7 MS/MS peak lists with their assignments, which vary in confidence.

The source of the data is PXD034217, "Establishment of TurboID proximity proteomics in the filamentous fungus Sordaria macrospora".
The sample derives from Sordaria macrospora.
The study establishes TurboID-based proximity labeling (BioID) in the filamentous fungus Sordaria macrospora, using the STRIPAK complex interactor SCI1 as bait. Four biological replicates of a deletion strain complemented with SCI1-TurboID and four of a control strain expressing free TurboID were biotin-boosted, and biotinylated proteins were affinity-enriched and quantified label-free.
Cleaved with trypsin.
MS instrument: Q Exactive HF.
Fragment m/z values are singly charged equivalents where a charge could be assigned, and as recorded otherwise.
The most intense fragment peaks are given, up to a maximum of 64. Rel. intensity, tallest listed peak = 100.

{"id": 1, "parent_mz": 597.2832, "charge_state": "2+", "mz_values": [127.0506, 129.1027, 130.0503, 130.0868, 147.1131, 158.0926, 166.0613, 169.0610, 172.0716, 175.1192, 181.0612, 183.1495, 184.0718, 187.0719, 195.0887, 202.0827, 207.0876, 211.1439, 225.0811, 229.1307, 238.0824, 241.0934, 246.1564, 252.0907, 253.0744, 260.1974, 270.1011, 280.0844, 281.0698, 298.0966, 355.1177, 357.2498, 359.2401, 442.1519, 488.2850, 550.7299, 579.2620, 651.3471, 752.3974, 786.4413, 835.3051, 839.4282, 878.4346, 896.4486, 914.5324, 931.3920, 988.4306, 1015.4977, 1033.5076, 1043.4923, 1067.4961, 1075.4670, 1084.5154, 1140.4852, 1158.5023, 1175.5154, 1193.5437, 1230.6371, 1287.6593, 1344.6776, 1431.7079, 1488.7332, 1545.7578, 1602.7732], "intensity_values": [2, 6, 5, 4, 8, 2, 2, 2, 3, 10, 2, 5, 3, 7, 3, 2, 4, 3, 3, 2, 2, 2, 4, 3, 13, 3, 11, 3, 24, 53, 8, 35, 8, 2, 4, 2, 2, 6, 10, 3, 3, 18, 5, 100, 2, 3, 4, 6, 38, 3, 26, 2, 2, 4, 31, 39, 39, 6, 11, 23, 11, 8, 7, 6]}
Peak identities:
mz,ion
158.0926,y1-NH3
175.1192,y1
229.1307,y2-NH3
246.1564,y2
359.2401,y3
488.2850,y4
1193.5437,parent
Rank 1: N[+0.9840]KADM[+15.9949]EEIAR (prob. 0.15) / NKADM[+15.9949]EEIAR isolated at M+1 (prob. 0.15)
Either deamidation, or the instrument picked a heavier isotope.

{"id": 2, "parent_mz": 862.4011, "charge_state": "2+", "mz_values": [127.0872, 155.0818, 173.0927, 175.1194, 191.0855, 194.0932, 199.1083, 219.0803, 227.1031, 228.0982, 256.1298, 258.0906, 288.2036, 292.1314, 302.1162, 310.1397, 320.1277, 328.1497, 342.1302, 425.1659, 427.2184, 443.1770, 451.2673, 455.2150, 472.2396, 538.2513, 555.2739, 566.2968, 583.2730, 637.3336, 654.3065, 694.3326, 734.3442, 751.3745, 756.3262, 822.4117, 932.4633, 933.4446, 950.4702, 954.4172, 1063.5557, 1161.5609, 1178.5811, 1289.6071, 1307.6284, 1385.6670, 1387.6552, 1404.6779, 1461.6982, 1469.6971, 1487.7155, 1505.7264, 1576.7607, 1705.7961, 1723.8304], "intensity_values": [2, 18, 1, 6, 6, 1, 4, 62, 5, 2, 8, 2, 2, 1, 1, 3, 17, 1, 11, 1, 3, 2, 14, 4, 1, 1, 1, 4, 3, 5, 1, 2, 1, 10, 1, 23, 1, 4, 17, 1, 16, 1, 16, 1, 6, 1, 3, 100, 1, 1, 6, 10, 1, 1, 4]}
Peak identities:
mz,ion
155.0818,b2-CH4SO
173.0927,int(AT)
175.1194,y1
191.0855,a2
199.1083,int(TP)
219.0803,b2
227.1031,int(PE)
256.1298,b3-CH4SO
288.2036,y2
292.1314,a3
302.1162,b3-H2O
310.1397,int(TPE-H2O)
320.1277,b3
328.1497,int(TPE)
342.1302,int(PED)
443.1770,int(TPED)
451.2673,y3
455.2150,int(PEDL)
566.2968,y4
583.2730,int(PEDLQ)
637.3336,y5
654.3065,int(PEDLQA)
694.3326,y12-NH3²⁺
734.3442,y6-NH3
751.3745,y6
756.3262,b7-H2O
822.4117,y7
932.4633,y8-H2O
933.4446,y8-NH3
950.4702,y8
1063.5557,y9
1161.5609,y10-NH3
1178.5811,y10
1289.6071,y11-H2O
1307.6284,y11
1387.6552,y12-NH3
1404.6779,y12
1487.7155,y13-H2O
1505.7264,y13
1576.7607,y14
Rank 1: M[+15.9949]ATPEDLQANADYIR (prob. 0.99)
Share of listed intensity explained: 94%

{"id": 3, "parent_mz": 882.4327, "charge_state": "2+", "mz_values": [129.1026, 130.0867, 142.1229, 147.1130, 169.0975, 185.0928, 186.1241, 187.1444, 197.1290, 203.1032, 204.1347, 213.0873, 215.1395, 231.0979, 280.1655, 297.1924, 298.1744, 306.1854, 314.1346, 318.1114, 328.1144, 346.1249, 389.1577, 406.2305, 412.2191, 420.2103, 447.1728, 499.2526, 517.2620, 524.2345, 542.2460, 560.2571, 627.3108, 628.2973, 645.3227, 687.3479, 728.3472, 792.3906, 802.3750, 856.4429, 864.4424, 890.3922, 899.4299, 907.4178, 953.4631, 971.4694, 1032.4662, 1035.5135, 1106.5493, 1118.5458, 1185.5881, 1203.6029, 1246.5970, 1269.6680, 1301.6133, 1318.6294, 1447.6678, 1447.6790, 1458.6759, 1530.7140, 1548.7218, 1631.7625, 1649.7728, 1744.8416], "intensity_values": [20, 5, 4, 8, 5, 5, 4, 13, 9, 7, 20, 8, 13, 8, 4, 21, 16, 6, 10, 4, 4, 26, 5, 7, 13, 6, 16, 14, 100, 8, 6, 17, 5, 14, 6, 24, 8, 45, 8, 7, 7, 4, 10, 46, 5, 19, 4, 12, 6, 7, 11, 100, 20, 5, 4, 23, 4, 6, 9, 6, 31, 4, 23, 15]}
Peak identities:
mz,ion
129.1026,y1-H2O
130.0867,y1-NH3
147.1130,y1
169.0975,int(PA)
185.0928,int(DP-CO)
186.1241,y2-H2O
187.1444,a2
197.1290,b2-H2O
203.1032,int(TT)
204.1347,y2
213.0873,int(DP)
215.1395,b2
231.0979,int(TE)
297.1924,int(PAK)
298.1744,b3-H2O
314.1346,int(PDT)
328.1144,int(TED-H2O)
346.1249,int(TED)
412.2191,int(DPAK)
420.2103,y4
447.1728,int(TTED)
499.2526,y5-H2O
517.2620,y5
542.2460,b5-H2O
560.2571,b5
627.3108,y6-H2O
628.2973,y6-NH3
645.3227,y6
687.3479,int(PAKN[+0.9840]FQ)
728.3472,b7
792.3906,y7
856.4429,b8
890.3922,y8-NH3
907.4178,y8
953.4631,b9-H2O
971.4694,b9
1035.5135,y9
1106.5493,y10
1118.5458,b10
1185.5881,y11-H2O
1203.6029,y11
1246.5970,b11
1301.6133,y12-NH3
1318.6294,y12
1447.6678,y13
1458.6759,b13
1530.7140,y14-H2O
1548.7218,y14
1631.7625,y15-H2O
1649.7728,y15
Rank 1: ITTEDPAKN[+0.9840]FQPDTGK isolated at M+1 (prob. 0.90)
Share of listed intensity explained: 90%

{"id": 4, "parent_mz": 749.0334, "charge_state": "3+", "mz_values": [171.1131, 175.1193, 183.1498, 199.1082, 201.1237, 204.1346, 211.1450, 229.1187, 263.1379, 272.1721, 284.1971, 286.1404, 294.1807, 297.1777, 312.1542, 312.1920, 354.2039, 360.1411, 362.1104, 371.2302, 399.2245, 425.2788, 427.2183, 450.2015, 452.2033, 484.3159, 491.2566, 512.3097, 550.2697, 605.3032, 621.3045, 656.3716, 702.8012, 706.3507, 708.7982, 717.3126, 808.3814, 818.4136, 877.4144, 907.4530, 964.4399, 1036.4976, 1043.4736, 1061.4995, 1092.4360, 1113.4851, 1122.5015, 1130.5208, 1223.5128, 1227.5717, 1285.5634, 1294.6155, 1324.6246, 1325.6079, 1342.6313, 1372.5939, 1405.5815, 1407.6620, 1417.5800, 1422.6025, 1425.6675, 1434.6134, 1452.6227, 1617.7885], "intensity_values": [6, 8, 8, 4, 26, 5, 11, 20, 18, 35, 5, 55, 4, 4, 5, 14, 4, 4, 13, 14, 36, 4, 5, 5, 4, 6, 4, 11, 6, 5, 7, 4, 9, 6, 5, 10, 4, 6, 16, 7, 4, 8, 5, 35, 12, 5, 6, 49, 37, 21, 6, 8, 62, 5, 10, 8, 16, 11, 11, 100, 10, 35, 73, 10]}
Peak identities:
mz,ion
171.1131,int(LG)
175.1193,y1
183.1498,int(LP-CO)
199.1082,int(TP)
201.1237,a2
211.1450,int(LP)
229.1187,b2
284.1971,int(LGL)
286.1404,b3
294.1807,int(PLT-H2O)
312.1920,int(PLT)
362.1104,int(PPS[+79.9663])
371.2302,a4
399.2245,b4
425.2788,int(LPLT)
484.3159,a5
491.2566,y4
512.3097,b5
605.3032,y5
702.8012,y13-H2O²⁺
706.3507,y6
818.4136,y16-H3PO4²⁺
877.4144,y8
964.4399,y9
1061.4995,y10
1130.5208,y11-H3PO4
1227.5717,y12-H3PO4
1324.6246,y13-H3PO4
1405.5815,y13-NH3
1422.6025,y13
1425.6675,y14-H3PO4
Rank 1: DLGLLPLTPPS[+79.9663]PSGNTNSQTR (prob. 0.95)
Share of listed intensity explained: 61%

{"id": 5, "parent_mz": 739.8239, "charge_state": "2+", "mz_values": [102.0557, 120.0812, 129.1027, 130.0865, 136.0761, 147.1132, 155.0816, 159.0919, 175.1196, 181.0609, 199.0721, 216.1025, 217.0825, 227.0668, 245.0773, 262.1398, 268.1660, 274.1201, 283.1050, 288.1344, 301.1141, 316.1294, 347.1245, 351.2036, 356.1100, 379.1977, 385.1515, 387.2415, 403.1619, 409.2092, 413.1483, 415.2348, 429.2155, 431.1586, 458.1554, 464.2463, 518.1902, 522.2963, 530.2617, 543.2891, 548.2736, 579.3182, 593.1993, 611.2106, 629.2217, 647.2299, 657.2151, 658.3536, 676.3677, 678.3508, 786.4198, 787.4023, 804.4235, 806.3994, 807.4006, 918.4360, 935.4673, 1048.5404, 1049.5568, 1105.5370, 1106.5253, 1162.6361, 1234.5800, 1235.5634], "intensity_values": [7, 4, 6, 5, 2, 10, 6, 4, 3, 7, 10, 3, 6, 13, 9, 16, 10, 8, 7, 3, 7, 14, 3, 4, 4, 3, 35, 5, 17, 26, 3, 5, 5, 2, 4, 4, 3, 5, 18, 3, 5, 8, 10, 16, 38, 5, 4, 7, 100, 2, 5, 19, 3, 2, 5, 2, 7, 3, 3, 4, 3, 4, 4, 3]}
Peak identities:
mz,ion
102.0557,a1
120.0812,immonium F
129.1027,y1-H2O
130.0865,y1-NH3
147.1132,y1
155.0816,int(PG)
217.0825,a2
227.0668,b2-H2O
245.0773,b2
262.1398,y2
268.1660,int(PGL)
356.1100,b3-H2O
409.2092,y3
415.2348,int(PGLF)
431.1586,int(EN[-17.0265]GF)
522.2963,y4
530.2617,int(PGLFD)
579.3182,y5
657.2151,b6-H2O
658.3536,y6-H2O
676.3677,y6
786.4198,y7-H2O
787.4023,y7-NH3
804.4235,y7
1105.5370,y10
1234.5800,y11
Rank 1: EDEN[-17.0265]GFQPGLFDK (prob. 0.75)

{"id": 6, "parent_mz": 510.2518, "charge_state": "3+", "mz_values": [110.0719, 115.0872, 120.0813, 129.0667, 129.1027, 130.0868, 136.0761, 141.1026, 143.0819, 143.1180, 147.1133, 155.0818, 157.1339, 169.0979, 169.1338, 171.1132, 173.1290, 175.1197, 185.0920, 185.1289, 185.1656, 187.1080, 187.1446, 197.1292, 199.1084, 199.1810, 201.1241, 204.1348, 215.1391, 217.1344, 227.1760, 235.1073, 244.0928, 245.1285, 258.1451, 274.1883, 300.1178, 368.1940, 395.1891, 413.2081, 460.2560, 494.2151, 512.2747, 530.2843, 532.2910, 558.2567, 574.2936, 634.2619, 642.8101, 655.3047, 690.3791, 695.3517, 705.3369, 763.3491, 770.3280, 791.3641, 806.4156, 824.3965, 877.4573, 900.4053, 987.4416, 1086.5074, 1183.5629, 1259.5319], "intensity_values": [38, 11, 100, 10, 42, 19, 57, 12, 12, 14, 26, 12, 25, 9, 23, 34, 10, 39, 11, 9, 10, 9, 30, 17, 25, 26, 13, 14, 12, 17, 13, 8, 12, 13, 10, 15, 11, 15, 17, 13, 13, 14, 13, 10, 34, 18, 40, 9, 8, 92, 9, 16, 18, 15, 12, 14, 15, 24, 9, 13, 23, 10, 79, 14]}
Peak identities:
mz,ion
110.0719,immonium H
120.0813,immonium F
129.1027,y1-H2O
130.0868,y1-NH3
147.1133,y1
187.1080,y2-NH3
201.1241,y4-NH3²⁺
204.1348,y2
217.1344,a2
245.1285,b2
258.1451,y5-H2O²⁺
395.1891,y11³⁺
642.8101,y12²⁺
763.3491,y7
900.4053,y8
987.4416,y9
1086.5074,y10
1183.5629,y11
Rank 1: FPTPVSHS[+27.9949]DDLTGK (prob. 0.55) / FPTPVSHSDDLT[+27.9949]GK (prob. 0.35)
The doubt is over which residue is modified.

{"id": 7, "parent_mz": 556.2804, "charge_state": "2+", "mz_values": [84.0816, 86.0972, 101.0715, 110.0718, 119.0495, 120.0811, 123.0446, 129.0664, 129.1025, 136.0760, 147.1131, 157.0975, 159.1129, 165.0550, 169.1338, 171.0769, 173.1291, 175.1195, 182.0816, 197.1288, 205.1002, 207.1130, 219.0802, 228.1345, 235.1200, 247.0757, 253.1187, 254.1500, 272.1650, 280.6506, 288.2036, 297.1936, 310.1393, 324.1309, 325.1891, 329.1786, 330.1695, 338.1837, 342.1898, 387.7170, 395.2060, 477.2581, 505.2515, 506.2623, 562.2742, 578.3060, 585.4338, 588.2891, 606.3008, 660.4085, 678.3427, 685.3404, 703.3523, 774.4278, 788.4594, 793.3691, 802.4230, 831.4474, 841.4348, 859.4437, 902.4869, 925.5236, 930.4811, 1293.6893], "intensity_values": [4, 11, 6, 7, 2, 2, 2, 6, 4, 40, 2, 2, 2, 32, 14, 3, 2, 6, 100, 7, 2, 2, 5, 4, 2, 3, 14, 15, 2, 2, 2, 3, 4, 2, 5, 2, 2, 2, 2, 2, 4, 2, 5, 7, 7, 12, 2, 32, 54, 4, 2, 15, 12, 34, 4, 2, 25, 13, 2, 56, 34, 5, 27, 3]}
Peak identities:
mz,ion
101.0715,immonium Q
129.0664,int(GA)
129.1025,int(VG-CO)
136.0760,immonium Y
157.0975,int(VG)
169.1338,int(PV-CO)
182.0816,y1
197.1288,int(PV)
228.1345,int(VGA)
253.1187,y2
254.1500,int(PVG)
310.1393,y3
325.1891,int(PVGA)
342.1898,b3
477.2581,a4
505.2515,b4
506.2623,y5
578.3060,a5
588.2891,b5-H2O
606.3008,b5
685.3404,b6-H2O
703.3523,b6
774.4278,a7
802.4230,b7
831.4474,a8
841.4348,b8-H2O
859.4437,b8
902.4869,a9
930.4811,b9
Rank 1: RGQYTPVGAY (prob. 0.99)
Share of listed intensity explained: 80%